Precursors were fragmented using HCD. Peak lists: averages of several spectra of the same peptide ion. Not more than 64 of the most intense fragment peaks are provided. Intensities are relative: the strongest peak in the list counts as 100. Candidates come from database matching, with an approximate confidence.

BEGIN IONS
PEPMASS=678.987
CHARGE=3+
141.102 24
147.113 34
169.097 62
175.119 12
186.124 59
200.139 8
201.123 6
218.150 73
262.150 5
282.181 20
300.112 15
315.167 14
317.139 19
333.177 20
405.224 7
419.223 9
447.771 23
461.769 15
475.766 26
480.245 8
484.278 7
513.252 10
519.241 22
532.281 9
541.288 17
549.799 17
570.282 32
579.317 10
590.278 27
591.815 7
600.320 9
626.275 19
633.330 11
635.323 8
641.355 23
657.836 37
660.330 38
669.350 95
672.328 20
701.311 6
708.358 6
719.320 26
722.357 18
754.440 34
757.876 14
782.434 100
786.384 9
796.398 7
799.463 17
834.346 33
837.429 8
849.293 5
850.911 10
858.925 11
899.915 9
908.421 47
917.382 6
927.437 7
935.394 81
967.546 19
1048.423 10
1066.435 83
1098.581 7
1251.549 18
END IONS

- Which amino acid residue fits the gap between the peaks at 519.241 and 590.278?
  A gap of 71.037 fits alanine (A), residue mass 71.037.

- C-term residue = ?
  Lysine (K)

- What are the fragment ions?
  y(1) 147.113, y(2) 218.150, y(3) 333.177, y(5) 519.241, y(6) 590.278, y(7) 719.320, y(8) 834.346, y(9) 935.394, y(10) 1066.435, y(2)-H2O 200.139, y(2)-NH3 201.123, y(3)-H2O 315.167, y(7)-H2O 701.311, y(9)-H2O 917.382, y(10)-H2O 1048.423, y(16)-NH3++ 850.911, b(2)-H2O 300.112, int(LK(+58.01)MT) 532.281

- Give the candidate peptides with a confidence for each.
  C(+58.01)RPVGVLK(+58.01)MTDEAGEDAK
Confidence: firm, 99%
Other contenders: nothing close

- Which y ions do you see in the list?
  y1, y2, y3, y5, y6, y7, y8, y9 and y10.

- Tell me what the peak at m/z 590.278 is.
  The ion y(6) accounts for m/z 590.278: the last 6 residues (AGEDAK), charge 1+.